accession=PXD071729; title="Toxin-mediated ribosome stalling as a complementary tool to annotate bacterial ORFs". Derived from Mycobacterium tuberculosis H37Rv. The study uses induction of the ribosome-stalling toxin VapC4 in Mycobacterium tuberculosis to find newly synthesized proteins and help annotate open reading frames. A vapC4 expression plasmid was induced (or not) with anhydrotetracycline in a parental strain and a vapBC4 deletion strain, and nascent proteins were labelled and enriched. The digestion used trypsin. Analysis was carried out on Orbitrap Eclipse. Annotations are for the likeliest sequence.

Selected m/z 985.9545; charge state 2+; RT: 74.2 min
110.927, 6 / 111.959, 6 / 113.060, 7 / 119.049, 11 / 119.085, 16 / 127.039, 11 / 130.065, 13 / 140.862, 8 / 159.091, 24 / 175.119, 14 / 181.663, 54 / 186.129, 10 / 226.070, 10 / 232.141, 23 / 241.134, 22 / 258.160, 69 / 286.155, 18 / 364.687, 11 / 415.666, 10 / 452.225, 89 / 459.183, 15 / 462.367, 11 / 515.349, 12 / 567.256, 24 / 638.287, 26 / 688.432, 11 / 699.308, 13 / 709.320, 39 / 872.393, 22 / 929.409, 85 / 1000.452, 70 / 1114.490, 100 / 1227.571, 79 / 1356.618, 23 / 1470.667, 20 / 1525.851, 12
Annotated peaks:
175.12,y1 +R
232.14,y2 +G
452.23,y4 +GY
567.26,y5 +D
638.29,y6 +A
709.32,y7 +A
872.39,y8 +Y
929.41,y9 +G
1000.45,y10 +A
1114.49,y11 +N
1227.57,y12 +L
1356.62,y13 +E
1470.67,y14 +N
286.16,b2 +WV
258.16,a2
159.09,imm(W)
Hits: {"WVGSANELNAGYAADGYGR": "99%"}
Molecular formula: C86H123N25O29 | Calculated monoisotopic mass: 1969.8919 Da | Error: +1.3 ppm | Explained intensity: 73% | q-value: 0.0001 | Source protein: Alpha-keto-acid decarboxylase (kdc, P9WG37) | Organism: Mycobacterium tuberculosis | Precursor neutral mass: 1969.894 Da